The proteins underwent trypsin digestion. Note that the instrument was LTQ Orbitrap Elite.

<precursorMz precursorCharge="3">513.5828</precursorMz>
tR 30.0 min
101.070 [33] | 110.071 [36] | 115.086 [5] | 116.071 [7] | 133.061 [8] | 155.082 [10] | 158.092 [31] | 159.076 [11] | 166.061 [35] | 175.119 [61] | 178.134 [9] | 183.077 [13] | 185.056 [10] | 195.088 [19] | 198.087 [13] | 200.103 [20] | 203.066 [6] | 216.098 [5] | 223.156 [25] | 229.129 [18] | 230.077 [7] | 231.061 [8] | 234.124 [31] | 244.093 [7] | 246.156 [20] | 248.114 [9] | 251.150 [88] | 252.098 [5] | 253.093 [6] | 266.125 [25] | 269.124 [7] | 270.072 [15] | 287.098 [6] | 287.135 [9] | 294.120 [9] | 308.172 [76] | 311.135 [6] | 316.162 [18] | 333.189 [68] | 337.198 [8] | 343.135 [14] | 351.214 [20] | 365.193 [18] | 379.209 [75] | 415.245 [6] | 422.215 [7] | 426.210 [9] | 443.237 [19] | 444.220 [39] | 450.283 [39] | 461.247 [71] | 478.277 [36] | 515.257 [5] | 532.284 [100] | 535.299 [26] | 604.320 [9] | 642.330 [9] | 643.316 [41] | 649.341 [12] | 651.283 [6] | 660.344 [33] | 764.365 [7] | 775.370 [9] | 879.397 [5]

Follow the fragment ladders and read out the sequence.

A precursor at m/z 513.5828 with charge 3+ means a neutral mass of 1537.727 Da.

The y series goes from the C-terminus, and its starting value is water plus a proton (19.018):
y1 175.119: +156.101 = R
y2 246.156: +71.037 = A
y3 333.189: +87.033 = S
y4 461.247: +128.058 = Q
y5 532.284: +71.037 = A
y6 660.344: +128.060 = Q
y7 775.370: +115.026 = D
How far from the last y ion to MH+? 763.36 = a gap that this step does not resolve

b series, read from the N-terminus, beginning at a proton (1.007):
b2 251.150: +250.143 = a gap that may be H + L/I (this step gives no order)
b3 308.172: +57.022 = G
b4 379.209: +71.037 = A
b5 478.277: +99.068 = V
b6 535.299: +57.022 = G
b7 649.341: +114.042 = N
b8 764.365: +115.024 = D
b9 879.397: +115.032 = D

Sequence with mass gaps: [250.143]GAVGNDDQAQSAR.

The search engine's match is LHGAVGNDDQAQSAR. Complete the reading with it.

250.143 = LH (calculated 250.143)
The whole peptide comes to 1537.723 Da, against 1537.727 measured.

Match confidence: 99%
Fragment annotation:
Imm-Q 101.070
Imm-H 110.071
y1-NH3 158.092
internal SA 159.076
y1 175.119
internal HG 195.088
internal QS-H2O 198.087
internal QA 200.103
internal DD-CO 203.066
internal QS 216.098
a2 223.156
y2-NH3 229.129
internal ND 230.077
internal DD 231.061
internal DQ 244.093
y2 246.156
b2 251.150
internal HGA 266.125
internal AQS-H2O 269.124
internal GND 287.098
internal AQS 287.135
b3 308.172
y3-NH3 316.162
y3 333.189
a4 351.214
internal HGAV 365.193
b4 379.209
y4-H2O 443.237
y4-NH3 444.220
a5 450.283
y4 461.247
b5 478.277
y5-NH3 515.257
y5 532.284
b6 535.299
y6-H2O 642.330
y6-NH3 643.316
b7 649.341
y6 660.344
b8 764.365
y7 775.370
b9 879.397